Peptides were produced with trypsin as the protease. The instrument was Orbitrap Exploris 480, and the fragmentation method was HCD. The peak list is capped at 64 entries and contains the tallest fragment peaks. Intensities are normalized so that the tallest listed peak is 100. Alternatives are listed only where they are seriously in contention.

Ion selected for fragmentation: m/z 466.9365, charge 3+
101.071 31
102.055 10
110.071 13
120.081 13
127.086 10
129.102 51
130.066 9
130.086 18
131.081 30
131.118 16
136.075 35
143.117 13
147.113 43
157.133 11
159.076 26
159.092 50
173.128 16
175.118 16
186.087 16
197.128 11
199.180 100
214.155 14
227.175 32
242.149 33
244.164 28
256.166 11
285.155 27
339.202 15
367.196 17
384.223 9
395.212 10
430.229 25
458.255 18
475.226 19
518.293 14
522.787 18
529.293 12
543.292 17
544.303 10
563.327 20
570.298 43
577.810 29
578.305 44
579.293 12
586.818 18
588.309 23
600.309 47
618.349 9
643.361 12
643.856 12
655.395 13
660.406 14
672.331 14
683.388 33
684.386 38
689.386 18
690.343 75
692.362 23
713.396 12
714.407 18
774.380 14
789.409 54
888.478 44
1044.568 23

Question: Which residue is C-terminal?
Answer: Lysine, i.e. K.

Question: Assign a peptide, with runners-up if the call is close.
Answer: ILQGVVVGDKNEK
Probability: 0.99

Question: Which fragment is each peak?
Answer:
147.113  y1
518.293  y4
690.343  y6
789.409  y7
395.212  y7++
888.478  y8
1044.568  y10
522.787  y10++
586.818  y11++
643.361  y12++
227.175  b2
129.102  y1-H2O
130.086  y1-NH3
130.066  y2-NH3++
672.331  y6-H2O
577.810  y11-H2O++
578.305  y11-NH3++
199.180  a2
256.166  internal GVV
285.155  internal QGV
384.223  internal QGVV
101.071  Imm-Q
102.055  Imm-E
Probable second peptide in the scan: RGEAVGLLGPNGAGK [z=3] - y6 543.292, b6 570.298, y7 600.309, b7 683.388, y8 713.396